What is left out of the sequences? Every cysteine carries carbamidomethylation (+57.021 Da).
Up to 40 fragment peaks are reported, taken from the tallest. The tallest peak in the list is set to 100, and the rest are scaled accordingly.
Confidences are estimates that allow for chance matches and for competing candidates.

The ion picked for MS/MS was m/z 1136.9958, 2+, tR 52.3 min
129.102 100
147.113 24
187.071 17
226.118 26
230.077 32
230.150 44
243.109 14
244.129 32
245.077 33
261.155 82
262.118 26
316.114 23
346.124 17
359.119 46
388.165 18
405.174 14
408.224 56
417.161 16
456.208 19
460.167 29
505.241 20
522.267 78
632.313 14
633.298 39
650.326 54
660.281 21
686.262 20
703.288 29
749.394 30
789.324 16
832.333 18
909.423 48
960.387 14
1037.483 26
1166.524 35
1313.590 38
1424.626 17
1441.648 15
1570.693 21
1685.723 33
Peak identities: y1-H2O (129.102); y1 (147.113); b2 (230.077); internal TK (230.150); internal QN (243.109); y2-NH3 (244.129); internal DE (245.077); y2 (261.155); internal NF (262.118); internal DET (346.124); b3 (359.119); internal QCV (388.165); internal EQF (405.174); y3 (408.224); b4 (460.167); y4-NH3 (505.241); y4 (522.267); y5-NH3 (633.298); y5 (650.326); b6-NH3 (686.262); b6 (703.288); y6 (749.394); b7 (832.333); y7 (909.423); b8 (960.387); y8 (1037.483); y9 (1166.524); y10 (1313.590); y11-NH3 (1424.626); y11 (1441.648); y12 (1570.693); y13 (1685.723)
Leading candidate: (carb)-ADETKDEQFEQCVQNFNK
P(correct): 0.99
PTMs: carbamylation on the N-terminus; Formula: C94H141N27O37S; Calculated mass: 2271.9702 Da; Precursor mass error: +3.0 ppm; Explained intensity: 88%

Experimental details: Derived from Homo sapiens. Protease for the digest: trypsin. Spectra were acquired by HCD fragmentation.